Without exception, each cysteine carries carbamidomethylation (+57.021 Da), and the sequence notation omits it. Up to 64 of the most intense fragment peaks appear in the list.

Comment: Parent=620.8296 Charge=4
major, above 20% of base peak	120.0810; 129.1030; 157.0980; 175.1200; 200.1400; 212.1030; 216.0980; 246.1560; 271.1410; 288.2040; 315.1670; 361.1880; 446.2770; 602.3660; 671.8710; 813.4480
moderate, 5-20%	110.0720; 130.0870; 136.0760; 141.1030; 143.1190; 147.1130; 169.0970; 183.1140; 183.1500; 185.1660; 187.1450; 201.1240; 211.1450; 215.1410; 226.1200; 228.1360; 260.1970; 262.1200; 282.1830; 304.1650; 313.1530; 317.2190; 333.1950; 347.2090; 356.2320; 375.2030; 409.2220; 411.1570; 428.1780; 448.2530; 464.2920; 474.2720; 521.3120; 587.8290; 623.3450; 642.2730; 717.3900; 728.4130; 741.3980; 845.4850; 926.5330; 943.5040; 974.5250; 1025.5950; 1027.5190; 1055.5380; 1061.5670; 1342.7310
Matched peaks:
y1 +R: 175.1200
y2 +L: 288.2040
y4 +AD: 474.2720
y5 +K: 602.3660
y6 +D: 717.3900
y7 +K: 845.4850
y8 +E: 974.5250
y9 +S: 1061.5670
y10++ +L: 587.8290
y11++ +A: 623.3450
y12 +P: 1342.7310
y12++: 671.8710
y12+++: 448.2530
y13++ +L: 728.4130
y17++: 943.5040
b2 +GV: 157.0980
b3 +N: 271.1410
a2: 129.1030
int LPA: 282.1830
int PNT: 313.1530
int DKA: 315.1670
int PNTD: 428.1780
int PNTDVD: 642.2730
Best hit: GVNLPNTDVDLPALSEKDKADLR - high, 99%
Modified residues: none
Calculated monoisotopic mass: 2479.2918 Da
Cleavages seen: 15 of 22
Neutral mass: 2479.289 Da
Residues whose order the peaks leave open: G1-V2, L4-N6, T7-D10, A20-D21

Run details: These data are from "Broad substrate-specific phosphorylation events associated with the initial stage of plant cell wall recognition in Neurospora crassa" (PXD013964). Sample source (organism): Neurospora crassa. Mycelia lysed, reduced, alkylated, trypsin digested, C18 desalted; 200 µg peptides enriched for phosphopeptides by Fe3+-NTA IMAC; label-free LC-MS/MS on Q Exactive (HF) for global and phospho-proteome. Conditions of this sample: strain: FGSC 2489; genotype: wild type; medium: Vogel's salts, pre-grown on 2% sucrose; treatment: cellobiose; dose: 0.5%; time: 2 minute. Digestion of the proteins employed trypsin.